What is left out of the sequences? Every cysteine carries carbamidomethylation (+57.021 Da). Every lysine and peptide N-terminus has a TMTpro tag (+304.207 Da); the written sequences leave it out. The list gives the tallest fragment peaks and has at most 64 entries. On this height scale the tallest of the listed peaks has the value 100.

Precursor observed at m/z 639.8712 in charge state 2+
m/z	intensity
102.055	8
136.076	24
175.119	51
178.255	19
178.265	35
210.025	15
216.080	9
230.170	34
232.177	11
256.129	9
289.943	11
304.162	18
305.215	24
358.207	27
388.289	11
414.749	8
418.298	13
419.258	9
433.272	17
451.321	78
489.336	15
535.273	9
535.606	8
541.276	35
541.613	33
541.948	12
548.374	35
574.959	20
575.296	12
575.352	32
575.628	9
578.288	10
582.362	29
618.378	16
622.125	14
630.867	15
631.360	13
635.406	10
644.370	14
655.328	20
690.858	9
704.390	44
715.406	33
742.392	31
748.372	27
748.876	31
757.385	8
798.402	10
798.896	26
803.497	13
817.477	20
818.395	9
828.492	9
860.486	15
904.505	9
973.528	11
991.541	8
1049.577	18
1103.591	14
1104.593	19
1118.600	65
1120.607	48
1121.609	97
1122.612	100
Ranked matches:
1. NGVELSSLR (99%)
Elemental formula: C48[13C]7H96N14[15N]2O18
Theoretical neutral mass: 1277.7264 Da
Precursor mass error: +1.1 ppm
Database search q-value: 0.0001
Protein: GRIP1-associated protein 1 (Gripap1, Q8VD04)
Protein's organism: Mus musculus
Neutral mass: 1277.728 Da
Peak annotations: 102.055 is Imm-E; 175.119 is y1; 305.215 is whole tag; 358.207 is y3-NH3; 419.258 is b1; 575.352 is b3; 630.867 is precursor-H2O²⁺; 631.360 is precursor-NH3²⁺; 704.390 is b4; 817.477 is b5; 860.486 is y8; 904.505 is b6; 973.528 is b7-H2O; 991.541 is b7

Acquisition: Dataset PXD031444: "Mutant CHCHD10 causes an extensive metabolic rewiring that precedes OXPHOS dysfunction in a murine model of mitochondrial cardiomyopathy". The sample was obtained from Mus musculus. Recorded for this sample: material: heart. The protease here was trypsin. Note that the data were acquired on Orbitrap Fusion Lumos with HCD fragmentation.